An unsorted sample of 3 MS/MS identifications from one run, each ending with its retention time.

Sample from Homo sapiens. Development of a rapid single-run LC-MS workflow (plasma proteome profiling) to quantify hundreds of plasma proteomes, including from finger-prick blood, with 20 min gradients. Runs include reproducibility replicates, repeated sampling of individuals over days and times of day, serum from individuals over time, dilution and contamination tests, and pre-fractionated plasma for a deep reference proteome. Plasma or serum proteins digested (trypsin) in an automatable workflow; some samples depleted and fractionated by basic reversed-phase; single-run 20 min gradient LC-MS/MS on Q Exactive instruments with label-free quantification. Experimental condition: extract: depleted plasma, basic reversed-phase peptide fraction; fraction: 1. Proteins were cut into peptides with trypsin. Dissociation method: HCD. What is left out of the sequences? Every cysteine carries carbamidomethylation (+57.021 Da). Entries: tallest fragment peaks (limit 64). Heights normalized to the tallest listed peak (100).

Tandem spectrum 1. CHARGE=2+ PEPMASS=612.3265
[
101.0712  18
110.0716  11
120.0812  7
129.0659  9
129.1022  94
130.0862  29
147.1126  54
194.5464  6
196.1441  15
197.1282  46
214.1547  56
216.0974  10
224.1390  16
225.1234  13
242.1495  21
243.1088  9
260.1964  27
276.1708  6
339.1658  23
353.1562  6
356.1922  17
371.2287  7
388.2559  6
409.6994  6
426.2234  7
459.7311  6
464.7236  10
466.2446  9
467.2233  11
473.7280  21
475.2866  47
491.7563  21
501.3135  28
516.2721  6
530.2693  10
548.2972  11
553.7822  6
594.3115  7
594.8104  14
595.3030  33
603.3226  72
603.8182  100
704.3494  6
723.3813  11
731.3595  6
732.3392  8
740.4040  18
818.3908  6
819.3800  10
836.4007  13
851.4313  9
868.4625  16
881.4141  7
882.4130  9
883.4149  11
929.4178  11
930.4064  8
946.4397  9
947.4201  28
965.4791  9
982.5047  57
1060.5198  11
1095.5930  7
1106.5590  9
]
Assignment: QLNQQHSQIK
Estimated confidence: high, 99%
Peak labels: prec-NH3(2+) at 603.8182; y1-H2O at 129.1022; prec-H2O(2+) at 603.3226; y8 at 982.5047; a2 at 214.1547; y1 at 147.1126; y4 at 475.2866; y1-NH3 at 130.0862; y2 at 260.1964; b3-NH3 at 339.1658; b2 at 242.1495; b8-H2O(2+) at 473.7280; y8(2+) at 491.7563; a1 at 101.0712; y6 at 740.4040; b3 at 356.1922; b2-H2O at 224.1390; y7 at 868.4625; b2-NH3 at 225.1234; b7 at 836.4007; b9-NH3 at 1060.5198; y6-NH3 at 723.3813; imm H at 110.0716; b4-NH3 at 467.2233; y9(2+) at 548.2972; b7-NH3 at 819.3800; SQ internal at 216.0974; b9-H2O(2+) at 530.2693; b4-H2O at 466.2446; NQ internal at 243.1088; b8-H2O at 946.4397; y8-NH3 at 965.4791; y7-NH3 at 851.4313; b6-NH3 at 732.3392; y3-NH3 at 371.2287; y9 at 1095.5930; y7-NH3(2+) at 426.2234; y3 at 388.2559; b6-H2O at 731.3595; b7-H2O(2+) at 409.6994; b7-H2O at 818.3908; QHS internal at 353.1562
Retention time: 16.1 min

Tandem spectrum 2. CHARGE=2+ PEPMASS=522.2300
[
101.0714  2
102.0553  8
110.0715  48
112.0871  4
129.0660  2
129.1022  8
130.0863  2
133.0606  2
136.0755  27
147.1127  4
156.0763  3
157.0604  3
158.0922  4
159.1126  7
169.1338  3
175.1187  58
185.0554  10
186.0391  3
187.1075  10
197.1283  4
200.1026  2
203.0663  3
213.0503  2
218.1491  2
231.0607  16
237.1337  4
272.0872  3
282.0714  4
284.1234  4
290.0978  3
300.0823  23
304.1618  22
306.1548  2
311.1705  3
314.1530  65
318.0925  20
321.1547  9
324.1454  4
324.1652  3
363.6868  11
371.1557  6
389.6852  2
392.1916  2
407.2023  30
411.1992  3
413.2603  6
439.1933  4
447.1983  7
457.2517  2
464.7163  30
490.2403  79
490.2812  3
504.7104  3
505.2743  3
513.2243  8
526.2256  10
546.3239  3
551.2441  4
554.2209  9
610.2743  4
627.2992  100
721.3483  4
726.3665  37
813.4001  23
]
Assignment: DN(+0.98)SVHWER
Estimated confidence: high, 99%
Peak labels: y4 at 627.2992; y3 at 490.2403; y4(2+) at 314.1530; y1 at 175.1187; imm H at 110.0715; y5 at 726.3665; y6(2+) at 407.2023; y7(2+) at 464.7163; y6 at 813.4001; b3-H2O at 300.0823; y2 at 304.1618; b3 at 318.0925; b2 at 231.0607; y5(2+) at 363.6868; SV internal at 187.1075; a5 at 526.2256; b5 at 554.2209; prec-H2O(2+) at 513.2243; imm E at 102.0553; SV-CO internal at 159.1126; VH internal at 237.1337; y4-NH3 at 610.2743; HW internal at 324.1454; imm R-NH3 at 112.0871; y1-NH3 at 158.0922; N(+0.98)SVH internal at 439.1933; a3 at 290.0978; a2 at 203.0663; SVH internal at 324.1652; b2-H2O at 213.0503; SVH-H2O internal at 306.1548
Retention time: 35.3 min

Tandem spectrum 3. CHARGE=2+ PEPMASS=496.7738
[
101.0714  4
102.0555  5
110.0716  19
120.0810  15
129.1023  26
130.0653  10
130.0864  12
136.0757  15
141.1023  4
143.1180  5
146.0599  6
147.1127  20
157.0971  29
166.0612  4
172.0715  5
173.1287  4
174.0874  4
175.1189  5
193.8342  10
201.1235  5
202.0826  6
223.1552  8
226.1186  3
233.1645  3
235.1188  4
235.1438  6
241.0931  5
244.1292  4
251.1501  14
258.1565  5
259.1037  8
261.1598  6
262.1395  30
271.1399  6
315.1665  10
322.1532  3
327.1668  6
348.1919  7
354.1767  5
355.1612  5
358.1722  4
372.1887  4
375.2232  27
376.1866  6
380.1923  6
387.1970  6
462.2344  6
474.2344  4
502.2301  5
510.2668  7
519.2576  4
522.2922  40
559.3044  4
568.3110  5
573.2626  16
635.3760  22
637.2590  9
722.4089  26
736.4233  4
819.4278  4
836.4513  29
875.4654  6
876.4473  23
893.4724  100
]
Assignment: VGNSLFLDK
Estimated confidence: high, 99%
Peak labels: y8 at 893.4724; y4 at 522.2922; y2 at 262.1395; y7 at 836.4513; b2 at 157.0971; y3 at 375.2232; a2 at 129.1023; y6 at 722.4089; y8-NH3 at 876.4473; y5 at 635.3760; y1 at 147.1127; imm F at 120.0810; y1-NH3 at 130.0864; NSL internal at 315.1665; GNS internal at 259.1037; SLF internal at 348.1919; b3 at 271.1399; LF internal at 261.1598; y8-H2O at 875.4654; NS internal at 202.0826; FLD internal at 376.1866; NSLF internal at 462.2344; SL internal at 201.1235; GN internal at 172.0715; GNS-H2O internal at 241.0931; b4 at 358.1722; y7-NH3 at 819.4278; GNSL internal at 372.1887; SL-CO internal at 173.1287; NS-CO internal at 174.0874; y2-H2O at 244.1292; LF-CO internal at 233.1645
Retention time: 68.9 min